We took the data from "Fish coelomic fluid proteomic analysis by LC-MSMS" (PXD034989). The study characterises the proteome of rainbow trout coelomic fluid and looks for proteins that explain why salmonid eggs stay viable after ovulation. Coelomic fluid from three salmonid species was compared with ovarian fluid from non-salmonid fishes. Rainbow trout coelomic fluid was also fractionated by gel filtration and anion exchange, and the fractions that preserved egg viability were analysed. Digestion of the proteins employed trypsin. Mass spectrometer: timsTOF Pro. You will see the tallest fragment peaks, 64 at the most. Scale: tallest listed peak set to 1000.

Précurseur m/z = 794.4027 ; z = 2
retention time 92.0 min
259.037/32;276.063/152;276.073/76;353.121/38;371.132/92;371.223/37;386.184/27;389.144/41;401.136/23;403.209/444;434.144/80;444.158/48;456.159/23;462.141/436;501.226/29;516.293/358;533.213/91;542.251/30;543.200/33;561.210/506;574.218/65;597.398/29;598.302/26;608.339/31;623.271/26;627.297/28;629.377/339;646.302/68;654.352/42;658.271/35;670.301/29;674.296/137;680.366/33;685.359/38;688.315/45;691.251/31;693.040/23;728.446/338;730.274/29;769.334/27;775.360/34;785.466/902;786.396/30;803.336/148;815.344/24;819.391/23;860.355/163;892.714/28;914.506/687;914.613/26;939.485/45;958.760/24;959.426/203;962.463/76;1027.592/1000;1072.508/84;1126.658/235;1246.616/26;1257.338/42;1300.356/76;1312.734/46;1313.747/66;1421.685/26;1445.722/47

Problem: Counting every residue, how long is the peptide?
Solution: Residue count: 13.

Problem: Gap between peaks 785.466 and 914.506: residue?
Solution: The gap equals 129.040 and corresponds to glutamate (E), which has a residue mass of 129.043.

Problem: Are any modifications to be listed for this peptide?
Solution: Yes; carbamidomethylation on C2.

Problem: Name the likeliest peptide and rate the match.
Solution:
#1 DC(cam)WVLEGVIIPMR, probability 99%

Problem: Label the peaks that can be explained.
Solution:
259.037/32 [n/a];276.063/152 [b2];276.073/76 [n/a];353.121/38 [n/a];371.132/92 [n/a];371.223/37 [n/a];386.184/27 [y3-NH3];389.144/41 [n/a];401.136/23 [n/a];403.209/444 [y3];434.144/80 [a3];444.158/48 [n/a];456.159/23 [n/a];462.141/436 [b3];501.226/29 [n/a];516.293/358 [y4];533.213/91 [a4];542.251/30 [n/a];543.200/33 [b4-H2O];561.210/506 [b4];574.218/65 [n/a];597.398/29 [n/a];598.302/26 [n/a];608.339/31 [n/a];623.271/26 [n/a];627.297/28 [n/a];629.377/339 [y5];646.302/68 [a5];654.352/42 [n/a];658.271/35 [n/a];670.301/29 [n/a];674.296/137 [b5];680.366/33 [n/a];685.359/38 [n/a];688.315/45 [n/a];691.251/31 [n/a];693.040/23 [n/a];728.446/338 [y6];730.274/29 [n/a];769.334/27 [n/a];775.360/34 [n/a];785.466/902 [y7];786.396/30 [n/a];803.336/148 [b6];815.344/24 [n/a];819.391/23 [n/a];860.355/163 [b7];892.714/28 [n/a];914.506/687 [y8];914.613/26 [n/a];939.485/45 [n/a];958.760/24 [n/a];959.426/203 [b8];962.463/76 [n/a];1027.592/1000 [y9];1072.508/84 [b9];1126.658/235 [y10];1246.616/26 [n/a];1257.338/42 [n/a];1300.356/76 [n/a];1312.734/46 [y11];1313.747/66 [y11 isotope];1421.685/26 [n/a];1445.722/47 [n/a]